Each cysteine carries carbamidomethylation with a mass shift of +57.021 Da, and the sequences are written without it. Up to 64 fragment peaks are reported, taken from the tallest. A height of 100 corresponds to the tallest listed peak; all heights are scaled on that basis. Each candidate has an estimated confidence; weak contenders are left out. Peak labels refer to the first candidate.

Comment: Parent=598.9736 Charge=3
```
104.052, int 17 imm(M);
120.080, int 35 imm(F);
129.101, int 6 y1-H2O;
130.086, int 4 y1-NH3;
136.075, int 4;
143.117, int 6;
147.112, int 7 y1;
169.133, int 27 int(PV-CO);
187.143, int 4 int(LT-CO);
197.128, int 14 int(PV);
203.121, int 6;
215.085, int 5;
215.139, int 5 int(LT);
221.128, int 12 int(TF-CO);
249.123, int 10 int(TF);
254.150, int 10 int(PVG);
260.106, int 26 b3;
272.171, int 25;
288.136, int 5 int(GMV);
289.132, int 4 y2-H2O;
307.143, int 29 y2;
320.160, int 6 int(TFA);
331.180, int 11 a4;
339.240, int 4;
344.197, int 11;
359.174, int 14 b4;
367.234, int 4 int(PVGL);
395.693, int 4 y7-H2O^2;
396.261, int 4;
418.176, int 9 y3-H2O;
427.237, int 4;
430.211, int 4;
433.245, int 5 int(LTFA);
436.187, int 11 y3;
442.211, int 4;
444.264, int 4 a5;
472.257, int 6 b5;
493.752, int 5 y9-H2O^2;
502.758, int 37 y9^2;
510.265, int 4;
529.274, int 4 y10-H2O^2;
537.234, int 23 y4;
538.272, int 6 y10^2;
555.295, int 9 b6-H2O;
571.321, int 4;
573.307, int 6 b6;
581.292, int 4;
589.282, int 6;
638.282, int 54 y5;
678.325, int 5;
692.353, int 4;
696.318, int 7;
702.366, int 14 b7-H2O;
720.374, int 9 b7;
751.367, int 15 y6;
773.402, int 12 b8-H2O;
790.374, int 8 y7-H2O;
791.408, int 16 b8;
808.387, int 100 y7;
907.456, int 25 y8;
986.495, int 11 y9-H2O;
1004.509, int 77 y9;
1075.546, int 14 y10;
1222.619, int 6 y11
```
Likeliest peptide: AGMVLTFAPVGLTTECK - 0.99
Molecular formula: C79H131N19O24S2
Mass error: -3.7 ppm
Share of listed intensity explained: 87%
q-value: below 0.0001
Species: Toxoplasma gondii
Order not fixed by the main ion series: A1-M3

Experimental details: The sample is from Toxoplasma gondii ME49. Sample details: strain: ME49; extract: in-gel tryptic digest. Protein digestion was performed with trypsin. Instrument for these spectra: Orbitrap Eclipse.